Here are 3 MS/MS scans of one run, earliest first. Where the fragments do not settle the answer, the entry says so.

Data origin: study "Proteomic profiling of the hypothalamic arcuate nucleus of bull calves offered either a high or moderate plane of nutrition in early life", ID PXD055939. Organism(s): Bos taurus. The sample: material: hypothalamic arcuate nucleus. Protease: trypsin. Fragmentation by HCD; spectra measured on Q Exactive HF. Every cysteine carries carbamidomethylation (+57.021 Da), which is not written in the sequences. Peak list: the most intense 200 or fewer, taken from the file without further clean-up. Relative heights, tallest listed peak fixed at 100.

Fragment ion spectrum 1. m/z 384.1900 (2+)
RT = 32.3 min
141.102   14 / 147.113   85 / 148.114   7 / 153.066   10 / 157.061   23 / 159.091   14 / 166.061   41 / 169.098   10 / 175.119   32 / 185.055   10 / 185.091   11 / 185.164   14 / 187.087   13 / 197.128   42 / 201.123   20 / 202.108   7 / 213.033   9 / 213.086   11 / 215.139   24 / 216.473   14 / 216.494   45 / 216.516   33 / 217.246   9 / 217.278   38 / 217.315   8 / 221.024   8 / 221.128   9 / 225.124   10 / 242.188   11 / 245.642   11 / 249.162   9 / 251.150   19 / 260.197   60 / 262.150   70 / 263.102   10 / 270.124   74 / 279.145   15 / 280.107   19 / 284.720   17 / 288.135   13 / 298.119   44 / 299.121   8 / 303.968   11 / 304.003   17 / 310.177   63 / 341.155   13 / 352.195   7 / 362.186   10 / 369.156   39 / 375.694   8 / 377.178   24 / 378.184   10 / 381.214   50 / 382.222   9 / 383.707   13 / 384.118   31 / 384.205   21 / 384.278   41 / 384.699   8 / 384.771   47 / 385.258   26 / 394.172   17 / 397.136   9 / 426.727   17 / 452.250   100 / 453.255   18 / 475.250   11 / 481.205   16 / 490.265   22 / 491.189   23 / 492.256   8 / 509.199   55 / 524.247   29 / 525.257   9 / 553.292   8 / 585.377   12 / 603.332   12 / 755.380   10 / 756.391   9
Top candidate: no peptide assigned

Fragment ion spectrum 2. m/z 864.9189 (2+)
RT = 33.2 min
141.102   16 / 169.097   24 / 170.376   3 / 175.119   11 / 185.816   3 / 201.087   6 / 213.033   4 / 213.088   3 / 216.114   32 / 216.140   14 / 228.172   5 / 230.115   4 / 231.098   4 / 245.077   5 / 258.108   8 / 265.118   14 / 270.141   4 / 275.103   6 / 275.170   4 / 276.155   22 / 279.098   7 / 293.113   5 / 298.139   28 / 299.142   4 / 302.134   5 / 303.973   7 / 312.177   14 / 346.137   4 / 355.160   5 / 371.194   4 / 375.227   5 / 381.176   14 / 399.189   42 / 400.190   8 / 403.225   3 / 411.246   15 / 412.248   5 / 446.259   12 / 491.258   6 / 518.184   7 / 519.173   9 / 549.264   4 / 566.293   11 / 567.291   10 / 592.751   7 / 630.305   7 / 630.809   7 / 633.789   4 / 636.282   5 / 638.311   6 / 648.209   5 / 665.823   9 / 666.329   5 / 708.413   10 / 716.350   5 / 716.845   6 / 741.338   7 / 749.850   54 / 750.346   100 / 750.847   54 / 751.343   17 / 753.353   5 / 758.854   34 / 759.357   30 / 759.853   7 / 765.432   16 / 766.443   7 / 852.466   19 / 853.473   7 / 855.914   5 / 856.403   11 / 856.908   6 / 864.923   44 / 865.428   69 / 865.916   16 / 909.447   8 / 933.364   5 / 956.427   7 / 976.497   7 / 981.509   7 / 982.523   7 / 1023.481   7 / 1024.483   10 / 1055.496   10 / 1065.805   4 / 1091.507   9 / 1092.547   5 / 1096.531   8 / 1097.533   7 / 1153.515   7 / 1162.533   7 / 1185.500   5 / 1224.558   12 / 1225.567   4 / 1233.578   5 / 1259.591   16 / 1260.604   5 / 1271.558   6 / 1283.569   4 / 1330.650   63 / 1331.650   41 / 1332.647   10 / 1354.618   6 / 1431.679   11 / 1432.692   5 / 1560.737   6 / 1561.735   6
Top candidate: no peptide assigned

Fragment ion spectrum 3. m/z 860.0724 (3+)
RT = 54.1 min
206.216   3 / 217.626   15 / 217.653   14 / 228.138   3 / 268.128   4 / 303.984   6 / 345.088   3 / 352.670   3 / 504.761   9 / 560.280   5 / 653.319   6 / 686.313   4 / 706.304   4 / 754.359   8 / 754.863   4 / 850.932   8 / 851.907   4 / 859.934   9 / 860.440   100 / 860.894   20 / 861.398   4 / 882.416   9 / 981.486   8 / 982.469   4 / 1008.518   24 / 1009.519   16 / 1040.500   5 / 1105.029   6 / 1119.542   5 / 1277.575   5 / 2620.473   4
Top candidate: NEHFASPVVCDSVQPSLDQSPHK
Match confidence: 60%
Not ruled out: something unlisted (prob. 40%)
Assigned peaks: y9++ = 504.76 | y10-NH3++ = 560.28 | y12-NH3++ = 653.32 | b8+ = 882.42 | b9+ = 981.49 | y9+ = 1008.52 | y9+ 13C = 1009.52 | y10-NH3+ = 1119.54